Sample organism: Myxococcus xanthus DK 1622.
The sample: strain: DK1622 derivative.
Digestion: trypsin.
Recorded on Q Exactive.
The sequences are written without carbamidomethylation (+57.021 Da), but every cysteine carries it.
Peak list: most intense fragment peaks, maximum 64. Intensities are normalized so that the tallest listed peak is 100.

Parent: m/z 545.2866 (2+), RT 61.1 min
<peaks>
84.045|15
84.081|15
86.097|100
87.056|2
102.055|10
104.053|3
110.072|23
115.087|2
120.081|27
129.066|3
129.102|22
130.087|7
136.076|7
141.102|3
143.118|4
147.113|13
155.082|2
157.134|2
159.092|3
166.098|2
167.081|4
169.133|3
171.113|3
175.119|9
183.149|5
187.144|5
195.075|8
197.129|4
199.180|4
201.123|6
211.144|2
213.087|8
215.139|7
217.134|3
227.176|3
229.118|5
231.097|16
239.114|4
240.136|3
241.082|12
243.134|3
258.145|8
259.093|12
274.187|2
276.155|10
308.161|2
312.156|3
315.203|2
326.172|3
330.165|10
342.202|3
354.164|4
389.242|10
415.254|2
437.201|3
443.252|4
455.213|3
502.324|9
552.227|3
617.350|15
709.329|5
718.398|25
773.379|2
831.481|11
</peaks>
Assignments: y1 +K = 147.11; y2 +E = 276.16; y3 +L = 389.24; y4 +L = 502.32; y5 +D = 617.35; y6 +T = 718.40; y7 +L = 831.48; b2 +EE = 259.09; y1-H2O = 129.10; y1-NH3 = 130.09; y2-H2O = 258.15; b2-H2O = 241.08; b3-H2O = 354.16; b4-H2O = 455.21; a1 = 102.06; a2 = 231.10; int(LT-CO) = 187.14; int(LT-H2O) = 197.13; int(LL-CO) = 199.18; int(DL-CO) = 201.12; int(LT) = 215.14; int(LL) = 227.18; int(DL) = 229.12; int(EL) = 243.13; int(LTD-H2O) = 312.16; int(LTD) = 330.17; int(DLL) = 342.20; int(LTDL) = 443.25; immonium E-H2O = 84.05; immonium K-NH3 = 84.08; immonium L/I = 86.10
Peptide matches: {"EELTDLLEK": "99%"}
Theoretical neutral mass: 1088.5601 Da
Precursor error: -1.4 ppm
Bond coverage: 7 of 8
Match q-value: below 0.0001
Species: Myxococcus xanthus
Precursor neutral mass: 1088.559 Da